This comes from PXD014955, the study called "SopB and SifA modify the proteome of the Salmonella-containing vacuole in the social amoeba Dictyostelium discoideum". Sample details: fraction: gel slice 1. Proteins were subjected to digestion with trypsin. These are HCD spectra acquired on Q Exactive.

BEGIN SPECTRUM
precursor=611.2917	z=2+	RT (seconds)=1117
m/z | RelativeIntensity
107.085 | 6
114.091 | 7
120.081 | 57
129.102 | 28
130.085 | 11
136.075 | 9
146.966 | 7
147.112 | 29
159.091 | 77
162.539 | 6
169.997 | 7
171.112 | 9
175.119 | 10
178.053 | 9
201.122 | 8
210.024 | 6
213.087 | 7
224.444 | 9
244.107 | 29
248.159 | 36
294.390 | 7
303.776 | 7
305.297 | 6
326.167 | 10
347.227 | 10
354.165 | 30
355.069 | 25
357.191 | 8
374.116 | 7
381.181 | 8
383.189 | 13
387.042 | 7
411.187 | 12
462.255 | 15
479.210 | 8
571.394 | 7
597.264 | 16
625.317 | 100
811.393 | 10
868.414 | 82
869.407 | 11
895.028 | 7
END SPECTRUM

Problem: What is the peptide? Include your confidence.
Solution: [Gln->pyro-Glu]-QEIGWYDVTK
Est. probability: 0.99

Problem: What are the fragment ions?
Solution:
  129.102 y1-H2O
  130.085 y1-NH3
  136.075 imm(Y)
  147.112 y1
  159.091 imm(W)
  171.112 int IG
  201.122 int VT
  213.087 a2
  244.107 int GW
  248.159 y2
  326.167 a3
  347.227 y3
  354.165 b3
  357.191 int IGW
  383.189 a4
  411.187 b4
  462.255 y4
  479.210 int YDVT
  597.264 b5
  625.317 y5
  811.393 y6
  868.414 y7

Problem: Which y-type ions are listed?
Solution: y1, y2, y3, y4, y5, y6 and y7.

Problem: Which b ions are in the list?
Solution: b3, b4 and b5.

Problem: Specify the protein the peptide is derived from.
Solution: ABC transporter B family member 2 (abcB2, Q54BT3, Dictyostelium discoideum), residues 231 to 240.